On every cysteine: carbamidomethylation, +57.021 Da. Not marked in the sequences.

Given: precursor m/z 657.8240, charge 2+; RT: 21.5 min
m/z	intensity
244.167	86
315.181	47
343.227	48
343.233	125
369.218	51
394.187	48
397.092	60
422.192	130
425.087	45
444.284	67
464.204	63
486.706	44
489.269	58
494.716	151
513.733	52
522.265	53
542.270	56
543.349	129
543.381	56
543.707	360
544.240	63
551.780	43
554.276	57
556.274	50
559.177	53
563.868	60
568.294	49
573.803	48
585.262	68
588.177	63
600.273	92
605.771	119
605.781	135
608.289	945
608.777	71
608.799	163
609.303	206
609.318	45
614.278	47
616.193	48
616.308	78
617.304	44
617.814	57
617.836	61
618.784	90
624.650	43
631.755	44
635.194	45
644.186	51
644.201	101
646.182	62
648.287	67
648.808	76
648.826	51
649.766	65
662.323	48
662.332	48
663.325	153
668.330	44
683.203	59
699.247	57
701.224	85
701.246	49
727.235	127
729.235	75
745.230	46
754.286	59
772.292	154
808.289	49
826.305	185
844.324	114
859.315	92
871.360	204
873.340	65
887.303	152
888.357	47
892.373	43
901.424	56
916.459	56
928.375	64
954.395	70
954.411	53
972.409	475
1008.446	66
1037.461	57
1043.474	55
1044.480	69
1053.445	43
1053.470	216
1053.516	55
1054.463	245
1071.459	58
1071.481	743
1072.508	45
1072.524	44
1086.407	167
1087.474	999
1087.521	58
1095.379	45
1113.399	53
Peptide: VKGEY(ph)DVTVPK, probability 99%
Elemental formula: C56H92N13O21P
Calculated monoisotopic mass: 1313.6268 Da
Mass error: +5.0 ppm
Cleavages seen: 6 of 10
Protein match: Neuroblast differentiation-associated protein AHNAK (AHNAK, Q09666)
Protein's organism: Homo sapiens
Observed mass: 1313.633 Da
Residues the ladder does not order: G3-D6, P10-K11
Peak labels:
mz,ion
244.167,y(2)+
343.233,y(3)+
444.284,y(4)+
486.706,b(8)++
543.349,y(5)+
544.240,y(9)++
559.177,int(Y(ph)DVT)
608.289,y(10)++
648.808,precursor-H2O++
754.286,b(6)-H2O+
772.292,b(6)+
871.360,b(7)+
954.395,b(8)-H2O+
972.409,b(8)+
1053.470,b(9)-H2O+
1054.463,b(9)-NH3+
1071.481,b(9)+
1087.474,y(9)+

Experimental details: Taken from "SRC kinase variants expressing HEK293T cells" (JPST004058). The sample originates from Homo sapiens. Recorded for this sample: strain: HEK293T; material: cell lysate; extract: TiO2 phosphopeptide enrichment. Digested with trypsin.